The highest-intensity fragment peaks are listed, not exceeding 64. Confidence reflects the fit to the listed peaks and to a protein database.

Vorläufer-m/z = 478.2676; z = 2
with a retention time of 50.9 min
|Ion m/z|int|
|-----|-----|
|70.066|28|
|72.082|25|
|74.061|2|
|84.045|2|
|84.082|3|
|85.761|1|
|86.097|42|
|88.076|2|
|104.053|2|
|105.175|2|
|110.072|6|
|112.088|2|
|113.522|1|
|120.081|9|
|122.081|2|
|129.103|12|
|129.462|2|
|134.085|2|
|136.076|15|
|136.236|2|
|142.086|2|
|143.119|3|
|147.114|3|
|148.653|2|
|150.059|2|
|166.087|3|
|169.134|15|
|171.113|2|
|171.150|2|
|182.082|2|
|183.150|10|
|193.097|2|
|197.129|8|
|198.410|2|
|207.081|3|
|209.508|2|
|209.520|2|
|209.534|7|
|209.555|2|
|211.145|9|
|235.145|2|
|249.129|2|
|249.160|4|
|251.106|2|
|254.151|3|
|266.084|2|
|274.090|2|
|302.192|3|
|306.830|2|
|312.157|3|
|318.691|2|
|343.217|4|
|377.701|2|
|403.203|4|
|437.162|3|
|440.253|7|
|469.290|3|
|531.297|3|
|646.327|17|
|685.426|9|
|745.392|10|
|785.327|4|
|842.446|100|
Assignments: 150.059 (y1) | 207.081 (y2) | 403.203 (y4) | 531.297 (y5) | 646.327 (y6) | 745.392 (y7) | 842.446 (y8) | 211.145 (b2) | 183.150 (a2) | 169.134 (internal-PV-CO) | 197.129 (internal-PV) | 254.151 (internal-PVG) | 312.157 (internal-PVD) | 440.253 (internal-PVDK) | 70.066 (imm P) | 72.082 (imm V) | 84.082 (imm K-NH3) | 86.097 (imm L/I) | 104.053 (imm M)
Interpretation: LPVDKPVGM
How sure: secure
Modifications: none
Chemical formula: C43H74N10O12S
Calculated monoisotopic mass: 954.5208 Da
Matched intensity: 67%
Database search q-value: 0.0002
Source protein: Amyloid beta precursor protein binding family B member 2 (APBB2, Q92870)
Taxon: Homo sapiens
Residues the ladder does not order: P6-V7

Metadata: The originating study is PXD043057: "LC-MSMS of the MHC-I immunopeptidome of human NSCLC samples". Origin (species): Homo sapiens. Experimental condition: material: lung tumor tissue; clinical group: non-small cell lung carcinoma; extract: MHC class I immunoprecipitation (W6/32), eluted peptides. Enzyme: none (no digestion step). Which instrument? orbitrap.